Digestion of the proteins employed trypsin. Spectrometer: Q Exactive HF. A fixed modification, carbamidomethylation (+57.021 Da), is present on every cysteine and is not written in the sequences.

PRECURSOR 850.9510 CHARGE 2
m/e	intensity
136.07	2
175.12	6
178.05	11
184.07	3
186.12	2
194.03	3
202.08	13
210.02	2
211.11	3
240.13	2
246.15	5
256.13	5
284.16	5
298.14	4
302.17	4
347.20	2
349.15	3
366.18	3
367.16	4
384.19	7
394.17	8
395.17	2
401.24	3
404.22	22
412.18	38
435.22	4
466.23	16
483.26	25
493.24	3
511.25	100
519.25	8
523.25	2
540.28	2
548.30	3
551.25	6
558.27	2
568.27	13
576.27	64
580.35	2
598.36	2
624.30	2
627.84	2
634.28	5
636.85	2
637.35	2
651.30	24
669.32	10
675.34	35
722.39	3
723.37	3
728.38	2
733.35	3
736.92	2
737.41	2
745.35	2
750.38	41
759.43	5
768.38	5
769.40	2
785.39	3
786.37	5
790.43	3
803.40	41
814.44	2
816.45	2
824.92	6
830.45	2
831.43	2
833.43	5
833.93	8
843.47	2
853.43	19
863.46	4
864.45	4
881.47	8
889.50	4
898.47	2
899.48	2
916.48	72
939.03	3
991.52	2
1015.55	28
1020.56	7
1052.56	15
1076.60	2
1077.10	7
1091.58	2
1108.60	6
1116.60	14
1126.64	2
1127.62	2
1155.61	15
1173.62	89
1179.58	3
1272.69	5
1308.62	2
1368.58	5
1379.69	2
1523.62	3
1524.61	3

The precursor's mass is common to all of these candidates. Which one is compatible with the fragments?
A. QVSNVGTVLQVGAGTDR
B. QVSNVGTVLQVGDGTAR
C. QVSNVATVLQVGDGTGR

B, QVSNVGTVLQVGDGTAR. Count the b and y ions that match: 11 for A, 14 for B and 4 for C.

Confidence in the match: high
Identified fragments: 175.12 [y1]; 246.15 [y2]; 347.20 [y3]; 404.22 [y4]; 519.25 [y5]; 576.27 [y6]; 675.34 [y7]; 803.40 [y8]; 916.48 [y9]; 1015.55 [y10]; 1116.60 [y11]; 1173.62 [y12]; 1272.69 [y13]; 636.85 [y13^2+]; 558.27 [y6-18]; 785.39 [y8-18]; 786.37 [y8-17]; 898.47 [y9-18]; 1155.61 [y12-18]; 627.84 [y13-18^2+]; 728.38 [y15-18^2+]; 211.11 [b2-17]; 298.14 [b3-17]; 412.18 [b4-17]; 511.25 [b5-17]; 568.27 [b6-17]; 669.32 [b7-17]; 768.38 [b8-17]; 881.47 [b9-17]; 1108.60 [b11-17]; 184.07 [int SN-18]; 202.08 [int SN]; 637.35 [y13^2+ isotope]; 899.48 [y9-18 isotope]